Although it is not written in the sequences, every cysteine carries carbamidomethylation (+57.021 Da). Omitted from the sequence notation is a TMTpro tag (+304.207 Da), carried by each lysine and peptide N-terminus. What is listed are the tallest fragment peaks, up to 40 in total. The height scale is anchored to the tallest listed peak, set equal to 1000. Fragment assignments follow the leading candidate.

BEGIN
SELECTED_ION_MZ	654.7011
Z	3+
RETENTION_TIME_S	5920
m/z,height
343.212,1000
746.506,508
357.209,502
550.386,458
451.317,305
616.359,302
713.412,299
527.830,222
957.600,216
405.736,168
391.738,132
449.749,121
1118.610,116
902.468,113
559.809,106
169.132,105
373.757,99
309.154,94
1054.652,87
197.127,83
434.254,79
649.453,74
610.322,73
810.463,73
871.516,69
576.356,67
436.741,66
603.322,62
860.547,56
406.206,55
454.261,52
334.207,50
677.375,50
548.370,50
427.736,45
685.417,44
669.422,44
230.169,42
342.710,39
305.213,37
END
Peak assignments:
169.132 internal PV-CO
197.127 internal PV
305.213 intact tag
309.154 internal PPN
373.757 y4(2+)
406.206 internal PPPN
434.254 b1
451.317 y1
527.830 y7(2+)
550.386 y2
576.356 y8(2+)
616.359 b3-H3PO4
649.453 y3
713.412 b4-H3PO4
746.506 y4
810.463 b5-H3PO4
860.547 y5
957.600 y6
1054.652 y7
1118.610 b8-H3PO4
Peptide: EIS[+79.9663]PPPPNPVVK 99%
PTMs: phosphorylation on S3
Theoretical neutral mass: 1961.0884 Da
Backbone bonds with an ion: 9 of 11
Measured neutral mass: 1961.081 Da
Cleavage: one end was not made by the enzyme
Order not shown by the fragments: I2-P4

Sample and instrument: The sample: fraction: 1. The proteins were cleaved with trypsin. Acquired with HCD fragmentation.